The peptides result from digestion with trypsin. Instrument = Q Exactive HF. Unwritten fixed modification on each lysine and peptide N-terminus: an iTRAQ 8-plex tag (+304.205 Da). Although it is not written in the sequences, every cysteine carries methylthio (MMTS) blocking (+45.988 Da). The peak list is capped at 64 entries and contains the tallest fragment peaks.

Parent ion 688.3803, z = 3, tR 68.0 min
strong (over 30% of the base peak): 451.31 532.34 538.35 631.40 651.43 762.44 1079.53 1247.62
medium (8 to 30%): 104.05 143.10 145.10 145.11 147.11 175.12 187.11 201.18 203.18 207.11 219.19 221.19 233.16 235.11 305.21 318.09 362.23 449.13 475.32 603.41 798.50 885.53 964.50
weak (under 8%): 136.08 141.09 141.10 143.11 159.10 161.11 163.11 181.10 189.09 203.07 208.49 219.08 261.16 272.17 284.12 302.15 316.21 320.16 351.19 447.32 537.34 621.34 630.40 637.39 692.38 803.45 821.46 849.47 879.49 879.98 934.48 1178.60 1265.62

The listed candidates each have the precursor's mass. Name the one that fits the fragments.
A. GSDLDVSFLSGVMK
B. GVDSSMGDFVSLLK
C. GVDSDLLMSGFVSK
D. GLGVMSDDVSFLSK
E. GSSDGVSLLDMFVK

Answer: D

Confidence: near certain
Matched peaks: 451.31: y1, 538.35: y2, 651.43: y3, 798.50: y4, 885.53: y5, 362.23: b1, 475.32: b2, 532.34: b3, 631.40: b4, 762.44: b5, 849.47: b6, 964.50: b7, 1079.53: b8, 1178.60: b9, 1265.62: b10, 1247.62: b10-18, 447.32: a2, 603.41: a4, 187.11: internal VS, 203.07: internal SD, 207.11: internal SF-28, 219.08: internal MS, 233.16: internal FL-28, 235.11: internal SF, 261.16: internal FL, 318.09: internal SDD, 449.13: internal MSDD, 104.05: imm(M)